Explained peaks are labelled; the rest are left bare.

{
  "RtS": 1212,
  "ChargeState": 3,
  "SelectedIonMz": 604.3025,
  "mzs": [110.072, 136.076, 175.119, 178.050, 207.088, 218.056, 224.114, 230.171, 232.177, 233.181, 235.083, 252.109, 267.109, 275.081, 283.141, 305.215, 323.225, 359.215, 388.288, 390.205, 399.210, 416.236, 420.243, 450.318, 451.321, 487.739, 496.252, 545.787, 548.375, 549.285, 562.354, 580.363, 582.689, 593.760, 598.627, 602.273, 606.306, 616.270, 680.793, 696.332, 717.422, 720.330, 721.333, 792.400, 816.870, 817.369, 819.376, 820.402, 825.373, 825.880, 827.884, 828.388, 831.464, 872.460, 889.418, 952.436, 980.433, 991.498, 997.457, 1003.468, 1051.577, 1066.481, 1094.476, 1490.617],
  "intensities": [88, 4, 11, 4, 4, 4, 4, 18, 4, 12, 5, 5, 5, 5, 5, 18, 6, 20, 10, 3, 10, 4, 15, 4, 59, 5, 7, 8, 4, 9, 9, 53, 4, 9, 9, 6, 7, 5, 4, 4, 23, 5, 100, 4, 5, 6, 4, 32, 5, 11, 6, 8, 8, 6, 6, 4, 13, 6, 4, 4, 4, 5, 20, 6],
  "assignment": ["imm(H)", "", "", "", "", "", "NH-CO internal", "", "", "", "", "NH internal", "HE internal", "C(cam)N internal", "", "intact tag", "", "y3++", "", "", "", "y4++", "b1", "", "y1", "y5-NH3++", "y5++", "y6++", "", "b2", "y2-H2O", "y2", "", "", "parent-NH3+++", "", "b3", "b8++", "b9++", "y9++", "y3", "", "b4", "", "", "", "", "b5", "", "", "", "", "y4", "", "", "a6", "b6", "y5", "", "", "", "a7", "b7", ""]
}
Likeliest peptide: (tmtpro)-DEGDVC(cam)NHEK(tmtpro) [secure, 99%]
PTMs: a TMTpro tag on the N-terminus, carbamidomethylation on C6 and a TMTpro tag on K10
Formula: C62[13C]14H121N17[15N]4O27S
Calculated mass: 1809.8813 Da
Explained intensity: 72%
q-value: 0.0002
Source protein: Calcium uptake protein 1, mitochondrial (MICU1, Q9BPX6)

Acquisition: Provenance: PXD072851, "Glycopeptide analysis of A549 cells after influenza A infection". Conditions of this sample: organism: Homo sapiens; influenza A virus; strain: A549; material: cells; fraction: F13. Digestion was done with trypsin. Fragmentation | HCD.